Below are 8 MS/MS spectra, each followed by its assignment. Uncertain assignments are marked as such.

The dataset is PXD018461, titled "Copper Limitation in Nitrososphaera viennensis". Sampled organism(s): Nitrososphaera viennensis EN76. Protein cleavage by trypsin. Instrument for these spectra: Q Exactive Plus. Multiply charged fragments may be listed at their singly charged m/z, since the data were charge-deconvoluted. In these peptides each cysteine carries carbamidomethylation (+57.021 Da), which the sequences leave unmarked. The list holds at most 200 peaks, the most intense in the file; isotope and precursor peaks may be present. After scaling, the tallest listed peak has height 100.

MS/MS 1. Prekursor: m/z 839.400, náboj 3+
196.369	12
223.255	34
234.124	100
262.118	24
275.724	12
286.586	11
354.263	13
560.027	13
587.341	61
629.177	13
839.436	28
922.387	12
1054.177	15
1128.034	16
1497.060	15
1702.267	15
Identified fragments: 587.341 [y5], 1128.034 [y19++], 262.118 [b2 +NF], 234.124 [a2]
Best candidate: NFTNVCHHGKEEDTLFPTLEK (0.60)

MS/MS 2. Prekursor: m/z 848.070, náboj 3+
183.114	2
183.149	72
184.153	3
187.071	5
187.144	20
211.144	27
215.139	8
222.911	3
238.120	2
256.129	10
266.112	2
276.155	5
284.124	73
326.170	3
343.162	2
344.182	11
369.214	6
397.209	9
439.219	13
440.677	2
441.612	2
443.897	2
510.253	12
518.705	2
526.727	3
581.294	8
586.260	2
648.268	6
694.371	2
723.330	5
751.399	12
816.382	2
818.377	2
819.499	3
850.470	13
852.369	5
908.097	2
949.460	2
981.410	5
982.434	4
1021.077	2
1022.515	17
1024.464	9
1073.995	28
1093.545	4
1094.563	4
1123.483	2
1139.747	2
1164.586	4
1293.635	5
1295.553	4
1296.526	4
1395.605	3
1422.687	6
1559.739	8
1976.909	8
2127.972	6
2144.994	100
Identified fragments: no assignments
Best candidate: none found

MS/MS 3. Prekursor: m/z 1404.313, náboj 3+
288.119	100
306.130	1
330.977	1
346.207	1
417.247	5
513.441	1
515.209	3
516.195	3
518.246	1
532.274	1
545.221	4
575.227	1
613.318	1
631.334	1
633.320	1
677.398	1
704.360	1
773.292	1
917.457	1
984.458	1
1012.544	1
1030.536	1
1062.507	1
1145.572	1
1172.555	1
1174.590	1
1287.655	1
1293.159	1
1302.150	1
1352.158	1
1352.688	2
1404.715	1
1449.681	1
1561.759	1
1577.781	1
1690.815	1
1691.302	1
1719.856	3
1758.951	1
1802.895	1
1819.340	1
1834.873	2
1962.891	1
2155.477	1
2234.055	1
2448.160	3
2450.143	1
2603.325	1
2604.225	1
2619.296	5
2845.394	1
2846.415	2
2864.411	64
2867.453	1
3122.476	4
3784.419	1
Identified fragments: no assignments
Best candidate: none found

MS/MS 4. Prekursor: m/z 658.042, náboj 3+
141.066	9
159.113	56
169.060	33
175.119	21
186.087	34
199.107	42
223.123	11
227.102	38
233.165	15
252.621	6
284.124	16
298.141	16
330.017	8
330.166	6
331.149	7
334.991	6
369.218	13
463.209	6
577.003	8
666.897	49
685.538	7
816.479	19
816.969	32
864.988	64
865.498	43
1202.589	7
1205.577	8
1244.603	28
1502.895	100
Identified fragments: no assignments
Best candidate: no peptide assigned

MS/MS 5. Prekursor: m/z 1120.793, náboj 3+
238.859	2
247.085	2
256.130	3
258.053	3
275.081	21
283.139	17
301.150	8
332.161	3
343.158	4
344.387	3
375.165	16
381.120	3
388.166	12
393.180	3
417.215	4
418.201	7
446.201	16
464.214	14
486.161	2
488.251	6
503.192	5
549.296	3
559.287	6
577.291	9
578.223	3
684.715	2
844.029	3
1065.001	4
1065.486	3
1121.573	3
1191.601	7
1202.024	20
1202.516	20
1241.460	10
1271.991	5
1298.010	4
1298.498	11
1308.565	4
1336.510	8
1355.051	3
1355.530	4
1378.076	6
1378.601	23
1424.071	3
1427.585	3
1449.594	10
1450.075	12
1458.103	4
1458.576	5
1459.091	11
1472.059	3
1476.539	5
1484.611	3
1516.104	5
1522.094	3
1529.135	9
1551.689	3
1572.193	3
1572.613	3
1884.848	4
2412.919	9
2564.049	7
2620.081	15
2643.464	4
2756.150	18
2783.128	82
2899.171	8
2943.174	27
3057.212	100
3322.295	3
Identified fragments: no assignments
Best candidate: unidentified

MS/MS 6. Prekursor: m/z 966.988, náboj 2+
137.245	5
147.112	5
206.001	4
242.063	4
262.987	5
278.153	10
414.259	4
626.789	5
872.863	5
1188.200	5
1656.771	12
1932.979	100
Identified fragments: 147.112 [y1 +K], 278.153 [y2 +M], 1932.979 [precursor]
Best candidate: IVEAARAEAESESAQIMK (0.60)

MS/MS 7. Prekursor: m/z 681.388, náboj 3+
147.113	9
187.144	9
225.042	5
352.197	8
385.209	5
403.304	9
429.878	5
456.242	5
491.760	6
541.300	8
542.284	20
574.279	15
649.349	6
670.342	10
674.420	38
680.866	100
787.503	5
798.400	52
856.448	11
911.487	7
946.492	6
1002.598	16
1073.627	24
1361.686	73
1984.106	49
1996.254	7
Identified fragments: no assignments
Best candidate: unknown

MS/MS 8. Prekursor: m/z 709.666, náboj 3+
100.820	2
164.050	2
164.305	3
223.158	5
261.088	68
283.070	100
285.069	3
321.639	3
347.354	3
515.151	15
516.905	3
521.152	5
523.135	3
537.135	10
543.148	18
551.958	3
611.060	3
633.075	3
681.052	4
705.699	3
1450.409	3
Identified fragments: no assignments
Best candidate: unidentified